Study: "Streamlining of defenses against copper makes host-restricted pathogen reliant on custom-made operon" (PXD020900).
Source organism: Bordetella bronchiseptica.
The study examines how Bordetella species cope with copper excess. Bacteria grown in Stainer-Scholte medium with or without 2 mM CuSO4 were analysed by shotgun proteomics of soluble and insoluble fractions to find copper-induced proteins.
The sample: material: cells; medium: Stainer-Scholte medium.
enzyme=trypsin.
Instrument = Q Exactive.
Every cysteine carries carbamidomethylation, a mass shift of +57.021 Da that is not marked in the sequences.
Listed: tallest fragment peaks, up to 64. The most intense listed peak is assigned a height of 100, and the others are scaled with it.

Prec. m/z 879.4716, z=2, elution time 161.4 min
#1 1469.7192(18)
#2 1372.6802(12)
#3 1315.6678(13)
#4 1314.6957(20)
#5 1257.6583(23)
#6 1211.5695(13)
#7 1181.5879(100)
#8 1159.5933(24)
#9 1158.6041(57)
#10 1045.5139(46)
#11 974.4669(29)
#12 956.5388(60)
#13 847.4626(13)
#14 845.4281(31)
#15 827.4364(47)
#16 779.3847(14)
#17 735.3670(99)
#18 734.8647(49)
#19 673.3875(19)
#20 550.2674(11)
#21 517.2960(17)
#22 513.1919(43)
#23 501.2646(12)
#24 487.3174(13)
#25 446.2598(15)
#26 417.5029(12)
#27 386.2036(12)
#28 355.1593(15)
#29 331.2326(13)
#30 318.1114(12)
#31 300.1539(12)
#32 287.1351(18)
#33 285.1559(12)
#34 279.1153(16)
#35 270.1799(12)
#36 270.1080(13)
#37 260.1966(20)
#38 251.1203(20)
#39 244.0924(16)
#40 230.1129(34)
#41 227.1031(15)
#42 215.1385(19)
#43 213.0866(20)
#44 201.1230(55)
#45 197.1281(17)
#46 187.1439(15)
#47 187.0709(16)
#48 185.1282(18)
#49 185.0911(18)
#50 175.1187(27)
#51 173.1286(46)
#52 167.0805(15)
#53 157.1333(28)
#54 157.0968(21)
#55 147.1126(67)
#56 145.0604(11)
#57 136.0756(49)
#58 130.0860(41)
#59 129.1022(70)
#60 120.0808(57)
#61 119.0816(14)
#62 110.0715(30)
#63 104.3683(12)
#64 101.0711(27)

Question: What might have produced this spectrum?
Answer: LTTQGVLAEGDADQLVK
Estimated confidence: almost certain

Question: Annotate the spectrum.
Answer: immonium Q 101.0711, y1-18 129.1022, y1-17 130.0860, y1 147.1126, a2 187.1439, b2-18 197.1281, b2 215.1385, int GDA 244.0924, int GVL 270.1799, int QGV 285.1559, int TQG 287.1351, int TQGV 386.2036, y4 487.3174, b5 501.2646, y6 673.3875, y8-18 827.4364, y8 845.4281, y9 974.4669, y10 1045.5139, y11 1158.6041, y12 1257.6583, y13 1314.6957